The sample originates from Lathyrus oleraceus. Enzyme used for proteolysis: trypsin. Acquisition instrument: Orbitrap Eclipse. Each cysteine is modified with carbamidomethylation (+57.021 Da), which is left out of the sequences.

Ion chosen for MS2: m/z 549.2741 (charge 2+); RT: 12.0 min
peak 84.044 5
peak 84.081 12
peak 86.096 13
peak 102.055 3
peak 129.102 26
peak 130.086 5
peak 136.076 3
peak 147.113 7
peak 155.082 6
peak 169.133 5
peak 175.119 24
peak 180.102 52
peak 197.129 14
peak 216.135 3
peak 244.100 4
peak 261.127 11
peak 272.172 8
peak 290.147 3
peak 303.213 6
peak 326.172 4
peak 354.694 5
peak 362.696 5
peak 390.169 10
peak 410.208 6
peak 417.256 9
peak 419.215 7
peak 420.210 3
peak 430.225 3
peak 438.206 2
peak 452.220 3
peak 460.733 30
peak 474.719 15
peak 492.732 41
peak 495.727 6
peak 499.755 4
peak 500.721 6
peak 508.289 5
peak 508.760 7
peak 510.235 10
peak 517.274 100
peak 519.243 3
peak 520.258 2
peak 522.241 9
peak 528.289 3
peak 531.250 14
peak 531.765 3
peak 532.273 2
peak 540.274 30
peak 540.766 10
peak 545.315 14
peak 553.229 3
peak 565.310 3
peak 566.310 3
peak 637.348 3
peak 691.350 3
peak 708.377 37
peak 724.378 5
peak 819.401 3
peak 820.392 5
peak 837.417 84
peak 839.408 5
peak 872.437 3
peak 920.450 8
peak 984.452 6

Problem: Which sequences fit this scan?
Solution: LM[Oxidation]EYQNKR (firm, 99%)

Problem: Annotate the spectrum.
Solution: 84.044 (imm E-18) | 84.081 (imm K-17) | 86.096 (imm L/I) | 102.055 (imm E) | 136.076 (imm Y) | 175.119 (y1) | 197.129 (b2-64) | 261.127 (b2) | 303.213 (y2) | 326.172 (b3-64) | 354.694 (y5^2+) | 390.169 (b3) | 410.208 (y6-18^2+) | 417.256 (y3) | 419.215 (y6^2+) | 460.733 (y7-64^2+) | 492.732 (y7^2+) | 517.274 (prec-64^2+) | 528.289 (y4-17) | 540.274 (prec-18^2+) | 540.766 (prec-17^2+) | 545.315 (y4) | 553.229 (b4) | 691.350 (y5-17) | 708.377 (y5) | 819.401 (y6-18) | 820.392 (y6-17) | 837.417 (y6) | 984.452 (y7)

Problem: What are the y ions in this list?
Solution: y1, y2, y3, y4, y5, y6 and y7.